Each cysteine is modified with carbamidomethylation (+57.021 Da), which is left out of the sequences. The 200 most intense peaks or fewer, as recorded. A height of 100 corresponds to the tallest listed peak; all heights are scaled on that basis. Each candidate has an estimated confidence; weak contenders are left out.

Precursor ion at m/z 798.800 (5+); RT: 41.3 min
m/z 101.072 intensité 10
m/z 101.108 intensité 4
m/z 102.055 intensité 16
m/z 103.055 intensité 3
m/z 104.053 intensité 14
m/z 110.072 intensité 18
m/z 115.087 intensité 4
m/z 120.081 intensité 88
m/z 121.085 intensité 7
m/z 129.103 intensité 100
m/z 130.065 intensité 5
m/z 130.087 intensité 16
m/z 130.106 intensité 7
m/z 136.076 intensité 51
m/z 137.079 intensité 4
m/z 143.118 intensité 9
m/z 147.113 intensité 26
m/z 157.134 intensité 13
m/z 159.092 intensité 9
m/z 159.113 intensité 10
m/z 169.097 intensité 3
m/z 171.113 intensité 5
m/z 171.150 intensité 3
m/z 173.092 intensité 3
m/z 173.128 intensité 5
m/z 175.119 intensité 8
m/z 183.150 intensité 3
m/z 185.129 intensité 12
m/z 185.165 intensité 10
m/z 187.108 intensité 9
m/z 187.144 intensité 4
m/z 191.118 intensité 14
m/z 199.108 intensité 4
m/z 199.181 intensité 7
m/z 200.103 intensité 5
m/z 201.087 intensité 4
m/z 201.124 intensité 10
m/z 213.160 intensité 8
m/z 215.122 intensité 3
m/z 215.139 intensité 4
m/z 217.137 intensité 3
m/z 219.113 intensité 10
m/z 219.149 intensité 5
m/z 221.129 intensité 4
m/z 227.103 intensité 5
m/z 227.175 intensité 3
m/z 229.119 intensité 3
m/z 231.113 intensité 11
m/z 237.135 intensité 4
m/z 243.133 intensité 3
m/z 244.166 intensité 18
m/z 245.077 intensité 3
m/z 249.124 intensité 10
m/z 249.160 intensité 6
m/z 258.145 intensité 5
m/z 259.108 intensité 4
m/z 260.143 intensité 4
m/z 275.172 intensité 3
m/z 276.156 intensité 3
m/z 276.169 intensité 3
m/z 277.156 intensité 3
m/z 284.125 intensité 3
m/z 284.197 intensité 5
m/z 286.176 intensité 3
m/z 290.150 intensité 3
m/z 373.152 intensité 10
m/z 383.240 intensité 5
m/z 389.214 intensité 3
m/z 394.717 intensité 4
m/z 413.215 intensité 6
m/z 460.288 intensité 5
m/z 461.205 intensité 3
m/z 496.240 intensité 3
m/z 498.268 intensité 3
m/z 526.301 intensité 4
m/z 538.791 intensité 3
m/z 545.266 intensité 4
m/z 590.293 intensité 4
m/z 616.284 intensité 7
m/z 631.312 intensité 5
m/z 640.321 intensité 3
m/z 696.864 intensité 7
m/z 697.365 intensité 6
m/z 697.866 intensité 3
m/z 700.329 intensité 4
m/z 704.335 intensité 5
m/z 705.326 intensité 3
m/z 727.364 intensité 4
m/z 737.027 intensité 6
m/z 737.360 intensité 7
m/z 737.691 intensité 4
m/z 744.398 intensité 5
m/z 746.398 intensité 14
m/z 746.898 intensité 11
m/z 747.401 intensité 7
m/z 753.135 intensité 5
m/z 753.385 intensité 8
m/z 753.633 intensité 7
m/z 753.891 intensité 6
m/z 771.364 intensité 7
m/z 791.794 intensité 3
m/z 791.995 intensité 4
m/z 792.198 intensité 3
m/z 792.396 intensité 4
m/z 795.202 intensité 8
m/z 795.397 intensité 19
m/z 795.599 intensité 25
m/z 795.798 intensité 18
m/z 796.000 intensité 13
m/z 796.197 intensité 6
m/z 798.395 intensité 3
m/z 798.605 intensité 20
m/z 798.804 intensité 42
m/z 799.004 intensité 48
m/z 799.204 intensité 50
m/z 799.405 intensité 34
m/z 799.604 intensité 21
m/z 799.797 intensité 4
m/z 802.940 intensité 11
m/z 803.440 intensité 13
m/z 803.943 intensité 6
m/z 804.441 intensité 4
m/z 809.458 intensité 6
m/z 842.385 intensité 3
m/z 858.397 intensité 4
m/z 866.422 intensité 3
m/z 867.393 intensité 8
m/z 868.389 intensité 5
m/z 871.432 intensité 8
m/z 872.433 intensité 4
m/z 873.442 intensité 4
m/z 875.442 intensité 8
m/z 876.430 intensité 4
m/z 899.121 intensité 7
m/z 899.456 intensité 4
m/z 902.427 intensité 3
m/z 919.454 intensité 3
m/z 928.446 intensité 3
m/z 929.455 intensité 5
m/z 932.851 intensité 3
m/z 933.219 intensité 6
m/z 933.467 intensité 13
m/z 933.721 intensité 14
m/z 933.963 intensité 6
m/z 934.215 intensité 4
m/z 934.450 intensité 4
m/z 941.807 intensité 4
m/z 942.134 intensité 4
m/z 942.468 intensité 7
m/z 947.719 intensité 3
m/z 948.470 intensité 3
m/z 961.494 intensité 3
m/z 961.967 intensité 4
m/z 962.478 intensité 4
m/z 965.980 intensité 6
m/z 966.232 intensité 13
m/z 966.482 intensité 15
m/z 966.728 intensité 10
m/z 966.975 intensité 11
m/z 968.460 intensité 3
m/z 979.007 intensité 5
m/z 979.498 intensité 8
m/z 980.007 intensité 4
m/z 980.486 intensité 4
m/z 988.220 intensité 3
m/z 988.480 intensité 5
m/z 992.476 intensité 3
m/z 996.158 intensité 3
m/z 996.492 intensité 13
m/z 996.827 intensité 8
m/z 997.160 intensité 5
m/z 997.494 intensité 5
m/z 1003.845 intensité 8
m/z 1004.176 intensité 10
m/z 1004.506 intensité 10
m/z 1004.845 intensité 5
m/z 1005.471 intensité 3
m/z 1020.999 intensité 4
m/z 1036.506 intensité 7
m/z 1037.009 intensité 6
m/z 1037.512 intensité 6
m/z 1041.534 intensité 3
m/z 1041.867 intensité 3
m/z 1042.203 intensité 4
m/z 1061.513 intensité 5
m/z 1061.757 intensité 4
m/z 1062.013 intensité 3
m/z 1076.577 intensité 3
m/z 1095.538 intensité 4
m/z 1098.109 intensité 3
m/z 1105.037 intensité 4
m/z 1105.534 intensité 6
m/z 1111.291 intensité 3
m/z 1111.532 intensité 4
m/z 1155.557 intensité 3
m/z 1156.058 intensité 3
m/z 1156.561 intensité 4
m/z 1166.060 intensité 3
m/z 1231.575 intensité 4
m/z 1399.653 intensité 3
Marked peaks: 147.113 -> y1 +K; 275.172 -> y2 +Q; 389.214 -> y3 +N; 590.293 -> y5 +SN; 704.335 -> y6 +N; 867.393 -> y7 +Y; 980.486 -> y8 +I; 979.498 -> y16^2; 1105.534 -> y18^2 +HD; 899.121 -> y23^3; 996.492 -> y25^3 +YE; 260.143 -> b2 +KM; 631.312 -> b5 +LEE; 744.398 -> b6 +I; 875.442 -> b7 +M; 727.364 -> b12^2; 129.103 -> y1-H2O; 130.087 -> y1-NH3; 258.145 -> y2-NH3; 1095.538 -> b19-NH3^2; 101.108 -> a1; 795.202 -> precursor-H2O^5; 795.397 -> precursor-NH3^5; 798.804 -> precursor^5; 101.072 -> immonium Q; 102.055 -> immonium E; 104.053 -> immonium M; 110.072 -> immonium H; 136.076 -> immonium Y; 130.106 -> y1-H2O isotope; 137.079 -> immonium Y isotope; 795.599 -> precursor-NH3^5 isotope; 795.798 -> precursor-NH3^5 2nd isotope; 796.000 -> precursor-NH3^5 3rd isotope; 799.004 -> precursor^5 isotope; 799.204 -> precursor^5 2nd isotope; 799.405 -> precursor^5 3rd isotope; 868.389 -> y7 isotope; 899.456 -> y23^3 isotope; 980.007 -> y16^2 isotope; 996.827 -> y25^3 isotope; 997.160 -> y25^3 2nd isotope; 997.494 -> y25^3 3rd isotope
Putative peptide: KMLEEIMKYEASILTHDSSIRYLQ[+0.9840]EIYNSNNQK
Posterior probability: 0.60
Other candidates: KMLEEIMKYEASILTHDSSIRYLQEIYNSNNQK isolated at M+1 0.25
The 1 Da shift has two readings: isotope or deamidation.
Protein: Fibrinogen gamma chain (FGG, P02679)
Species: Homo sapiens

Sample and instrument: Sample: Homo sapiens. Experimental condition: material: blood plasma; clinical group: obesity; extract: undepleted plasma digest. The proteins were cleaved with trypsin. Fragmented by HCD.